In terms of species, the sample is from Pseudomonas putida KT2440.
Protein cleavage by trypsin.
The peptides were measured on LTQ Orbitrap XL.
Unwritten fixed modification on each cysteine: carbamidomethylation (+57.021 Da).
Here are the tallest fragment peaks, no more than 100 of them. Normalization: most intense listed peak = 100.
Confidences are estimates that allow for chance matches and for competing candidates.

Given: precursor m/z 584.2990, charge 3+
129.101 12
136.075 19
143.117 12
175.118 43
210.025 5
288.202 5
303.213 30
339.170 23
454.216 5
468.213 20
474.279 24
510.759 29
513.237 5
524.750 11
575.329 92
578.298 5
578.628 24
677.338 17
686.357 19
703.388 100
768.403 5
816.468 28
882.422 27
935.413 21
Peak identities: 175.118 (y1+), 288.202 (y2+), 474.279 (y3+), 575.329 (y4+), 703.388 (y5+), 816.468 (y6+), 677.338 (b5+), 339.170 (b5++), 935.413 (b7+), 468.213 (b7++), 524.750 (b8++), 686.357 (y5-NH3+), 578.298 (prec-H2O+++), 578.628 (prec-NH3+++), 136.075 (Y immonium)
Interpretation: NRKYDEELQTWLR - 99%
Chemical formula: C77H119N23O24
Calculated mass: 1749.8798 Da
Intensity explained: 78%
Source protein: Chaperone SurA (surA, Q88QT4)
Taxon: Pseudomonas putida
Measured neutral mass: 1749.875 Da
Order not shown by the fragments: N1-D5